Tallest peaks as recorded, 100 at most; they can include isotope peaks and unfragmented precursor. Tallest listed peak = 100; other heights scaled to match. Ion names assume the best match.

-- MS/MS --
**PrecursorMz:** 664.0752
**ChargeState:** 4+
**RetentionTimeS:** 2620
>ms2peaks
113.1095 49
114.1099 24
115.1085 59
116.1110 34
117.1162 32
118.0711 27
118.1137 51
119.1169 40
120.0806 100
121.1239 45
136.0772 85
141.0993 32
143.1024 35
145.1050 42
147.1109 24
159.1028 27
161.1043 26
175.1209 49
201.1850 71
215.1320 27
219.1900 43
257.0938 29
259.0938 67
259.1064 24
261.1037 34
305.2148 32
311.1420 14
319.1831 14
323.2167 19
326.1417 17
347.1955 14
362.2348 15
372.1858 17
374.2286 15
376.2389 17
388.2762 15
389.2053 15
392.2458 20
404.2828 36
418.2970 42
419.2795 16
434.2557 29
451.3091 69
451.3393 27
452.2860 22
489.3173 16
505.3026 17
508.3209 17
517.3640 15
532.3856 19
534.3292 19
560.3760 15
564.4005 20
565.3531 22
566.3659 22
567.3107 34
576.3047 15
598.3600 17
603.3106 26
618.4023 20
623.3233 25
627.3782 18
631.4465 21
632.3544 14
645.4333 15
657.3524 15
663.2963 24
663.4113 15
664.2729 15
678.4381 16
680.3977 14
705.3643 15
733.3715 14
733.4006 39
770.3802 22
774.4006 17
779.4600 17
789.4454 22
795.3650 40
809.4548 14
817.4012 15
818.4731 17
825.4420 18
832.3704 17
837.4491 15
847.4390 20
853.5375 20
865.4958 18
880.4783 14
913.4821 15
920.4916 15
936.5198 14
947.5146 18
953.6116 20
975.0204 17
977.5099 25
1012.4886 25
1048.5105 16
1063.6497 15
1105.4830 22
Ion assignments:
y1 +R 175.1209
y7 795.3650
y9 +YF 1105.4830
b1 +(+304.21)-F 452.2860
b2 +N(+0.98) 567.3107
b3 +I 680.3977
b4 +V 779.4600
immonium Y 136.0772
whole tag 305.2148
reporter 113.1095
reporter 114.1099
reporter 115.1085
reporter 116.1110
reporter 117.1162
reporter 118.1137
reporter 119.1169
Best hit: (+304.21)-FN(+0.98)IVSPGADQTIYFPYTDGSR
Match confidence: 0.40
Alternative assignments: something unlisted, 0.60

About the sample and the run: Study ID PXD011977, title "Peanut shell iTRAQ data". The sample was taken from Arachis hypogaea. Conditions of this sample: run type: fraction series; material: shell; extract: high-pH reversed-phase peptide fraction; itraq channels: mixed treatment conditions. The sample was digested using trypsin. Analysis was carried out on TripleTOF 5600.